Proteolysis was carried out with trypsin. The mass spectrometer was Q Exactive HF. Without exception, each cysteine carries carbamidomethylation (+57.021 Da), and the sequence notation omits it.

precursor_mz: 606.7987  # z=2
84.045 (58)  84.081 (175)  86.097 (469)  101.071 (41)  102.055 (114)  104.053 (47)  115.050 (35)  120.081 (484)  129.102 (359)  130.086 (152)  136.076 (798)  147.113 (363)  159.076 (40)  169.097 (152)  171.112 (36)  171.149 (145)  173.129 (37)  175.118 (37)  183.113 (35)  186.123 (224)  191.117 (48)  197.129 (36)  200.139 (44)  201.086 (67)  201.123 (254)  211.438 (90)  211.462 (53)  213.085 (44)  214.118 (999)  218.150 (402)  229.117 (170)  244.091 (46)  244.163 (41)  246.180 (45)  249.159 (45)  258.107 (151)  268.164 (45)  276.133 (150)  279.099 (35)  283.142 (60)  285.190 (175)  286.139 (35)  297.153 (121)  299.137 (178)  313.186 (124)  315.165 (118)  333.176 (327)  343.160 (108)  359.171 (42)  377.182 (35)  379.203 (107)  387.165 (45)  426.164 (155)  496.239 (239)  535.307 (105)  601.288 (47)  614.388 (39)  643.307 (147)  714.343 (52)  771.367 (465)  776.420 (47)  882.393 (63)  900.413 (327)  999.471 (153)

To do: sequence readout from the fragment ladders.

The precursor has m/z 606.7987 and charge 2+, which gives a neutral mass of 1211.583 Da.

y ladder (C-terminus first), start = water + proton (19.018):
y1 147.113: +128.095 = K
y2 218.150: +71.037 = A
y3 333.176: +115.026 = D
y4 496.239: +163.063 = Y
y5 643.307: +147.068 = F
y6 714.343: +71.036 = A
y7 771.367: +57.024 = G
y8 900.413: +129.046 = E
y9 999.471: +99.058 = V
Step from the final y ion to the whole peptide (MH+): 213.12 = perhaps G + R, or N + V (order unknown)

b ions, from the N-terminus, starting at a proton (1.007):
b 115.050: +114.043 = maybe N, or G + G
b 214.118: +99.068 = V
b 313.186: +99.068 = V

So far the sequence reads <114.043>VVEGAFYDAK, with masses in place of the unread parts.

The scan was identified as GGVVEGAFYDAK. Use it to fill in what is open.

114.043 = GG (calculated 114.043)
Whole peptide: calculated 1211.582 Da, measured 1211.583.

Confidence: 99%
Marked peaks:
mz,ion
147.113,y1
218.150,y2
333.176,y3
496.239,y4
643.307,y5
714.343,y6
771.367,y7
900.413,y8
999.471,y9
115.050,b2
214.118,b3
313.186,b4
129.102,y1-H2O
130.086,y1-NH3
200.139,y2-H2O
201.123,y2-NH3
315.165,y3-H2O
377.182,y7-H2O++
882.393,y8-H2O
186.123,a3
285.190,a4
229.117,int. VE
258.107,int. EGA
276.133,int. GAF
279.099,int. YD
286.139,int. VEG
426.164,int. FYD
84.045,immonium E-H2O
84.081,immonium K-NH3
102.055,immonium E
120.081,immonium F
136.076,immonium Y